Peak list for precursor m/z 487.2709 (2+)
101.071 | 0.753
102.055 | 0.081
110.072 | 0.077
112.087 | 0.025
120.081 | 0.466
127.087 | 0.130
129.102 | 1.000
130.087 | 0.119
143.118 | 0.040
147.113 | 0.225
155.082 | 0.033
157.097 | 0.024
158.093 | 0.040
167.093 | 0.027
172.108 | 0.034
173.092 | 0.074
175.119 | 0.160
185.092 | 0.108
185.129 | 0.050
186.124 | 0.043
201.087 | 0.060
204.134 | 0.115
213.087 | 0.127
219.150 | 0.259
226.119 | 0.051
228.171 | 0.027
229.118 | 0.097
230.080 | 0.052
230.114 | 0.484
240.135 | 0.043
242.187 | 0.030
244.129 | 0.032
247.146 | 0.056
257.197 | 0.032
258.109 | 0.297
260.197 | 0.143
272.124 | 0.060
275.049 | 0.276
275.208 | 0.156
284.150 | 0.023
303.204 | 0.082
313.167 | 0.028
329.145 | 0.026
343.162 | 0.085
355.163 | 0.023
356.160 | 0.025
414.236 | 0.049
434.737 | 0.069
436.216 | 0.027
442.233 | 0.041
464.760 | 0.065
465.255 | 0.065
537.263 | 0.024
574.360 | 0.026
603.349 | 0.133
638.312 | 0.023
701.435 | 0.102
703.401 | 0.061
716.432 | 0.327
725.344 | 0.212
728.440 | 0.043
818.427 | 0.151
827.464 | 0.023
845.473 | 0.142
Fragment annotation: y1 +K (147.113), y2 +K (275.208), y5 +DNV (603.349), y6 +I (716.432), y7 +E (845.473), b2 +[Carbamidomethyl]-AE (258.109), y1-H2O (129.102), y1-NH3 (130.087), y2-H2O (257.197), y7-H2O (827.464), y7-H2O++ (414.236), a1 (101.071), a2 (230.114), DNV internal (329.145), IDN internal (343.162), IDNV internal (442.233), Imm-E (102.055)
Peptide: [Carbamidomethyl]-AEIDNVKK [0.85]
Molecular formula: C41H72N12O15; Theoretical neutral mass: 972.5240 Da; Precursor error: +3.3 ppm; Explained intensity: 51%; Bonds covered: 5 of 7; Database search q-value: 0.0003; Protein match: Keratin, type II cytoskeletal 5 (KRT5, P13647); Protein positions: 398-405; Neutral mass: 972.527 Da

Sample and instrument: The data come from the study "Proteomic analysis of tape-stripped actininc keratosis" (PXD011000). The material is from Homo sapiens. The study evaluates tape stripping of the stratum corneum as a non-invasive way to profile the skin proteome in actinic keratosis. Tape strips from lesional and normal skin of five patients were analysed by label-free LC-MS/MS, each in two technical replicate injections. Conditions of this sample: material: skin stratum corneum (tape strip); clinical group: actinic keratosis lesion. The peptides result from digestion with trypsin. Acquisition details: instrument Q Exactive, fragmentation HCD.